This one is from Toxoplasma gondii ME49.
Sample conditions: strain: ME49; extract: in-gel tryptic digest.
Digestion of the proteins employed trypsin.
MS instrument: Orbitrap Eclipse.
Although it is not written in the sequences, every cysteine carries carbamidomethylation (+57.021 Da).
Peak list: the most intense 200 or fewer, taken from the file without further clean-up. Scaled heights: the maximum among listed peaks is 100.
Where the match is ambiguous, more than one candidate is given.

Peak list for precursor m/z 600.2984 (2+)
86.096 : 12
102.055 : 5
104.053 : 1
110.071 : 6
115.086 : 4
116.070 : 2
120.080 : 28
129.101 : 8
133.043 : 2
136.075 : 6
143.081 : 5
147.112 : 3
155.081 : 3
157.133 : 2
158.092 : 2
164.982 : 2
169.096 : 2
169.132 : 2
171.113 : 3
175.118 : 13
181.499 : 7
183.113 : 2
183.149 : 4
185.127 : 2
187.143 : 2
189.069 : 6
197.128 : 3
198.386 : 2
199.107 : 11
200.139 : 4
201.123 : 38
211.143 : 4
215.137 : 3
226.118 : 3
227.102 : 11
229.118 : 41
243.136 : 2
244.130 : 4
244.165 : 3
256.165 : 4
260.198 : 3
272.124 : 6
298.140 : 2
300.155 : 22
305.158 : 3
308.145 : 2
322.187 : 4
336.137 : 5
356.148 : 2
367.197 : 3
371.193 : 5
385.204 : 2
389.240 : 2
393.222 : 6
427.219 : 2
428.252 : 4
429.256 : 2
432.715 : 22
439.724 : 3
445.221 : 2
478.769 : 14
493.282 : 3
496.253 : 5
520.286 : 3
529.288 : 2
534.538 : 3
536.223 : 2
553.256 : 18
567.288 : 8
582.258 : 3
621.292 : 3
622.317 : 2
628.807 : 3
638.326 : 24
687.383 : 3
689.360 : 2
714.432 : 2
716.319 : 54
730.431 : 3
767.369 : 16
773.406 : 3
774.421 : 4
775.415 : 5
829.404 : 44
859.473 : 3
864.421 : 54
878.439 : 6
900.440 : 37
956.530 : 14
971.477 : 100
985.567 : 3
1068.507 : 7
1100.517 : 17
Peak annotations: y(1) +R 175.118, y(2) +F 322.187, y(3) +A 393.222, y(4) +C 553.256, y(5) +Y 716.319, y(6) +L 829.404, y(7) +A 900.440, y(8) +A 971.477, y(9) +E 1100.517, b(2) +VE 229.118, b(3) +A 300.155, b(4) +A 371.193, y(1)-NH3 158.092, y(2)-NH3 305.158, y(4)-NH3 536.223, a(2) 201.123, internal-AL-CO 157.133, internal-AL 185.127, internal-AAL 256.165, internal-EAA 272.124, immonium L/I 86.096, immonium E 102.055, immonium F 120.080, immonium C(cam) 133.043, immonium Y 136.075
Assignment: VEAALYCAFR, 99%
Molecular formula: C54H82N14O15S
Precursor mass error: +1.5 ppm
Share of listed intensity explained: 56%
Bond coverage: 9 of 9
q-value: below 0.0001
Protein's organism: Toxoplasma gondii
Measured neutral mass: 1198.582 Da
Another precursor seems to contribute: AATPEELVELK [z=2] - b(2) 143.081, y(1) 147.112, b(3) 244.130, y(2) 260.198, y(3) 389.240, y(6) 730.431, y(7) 859.473, y(8) 956.530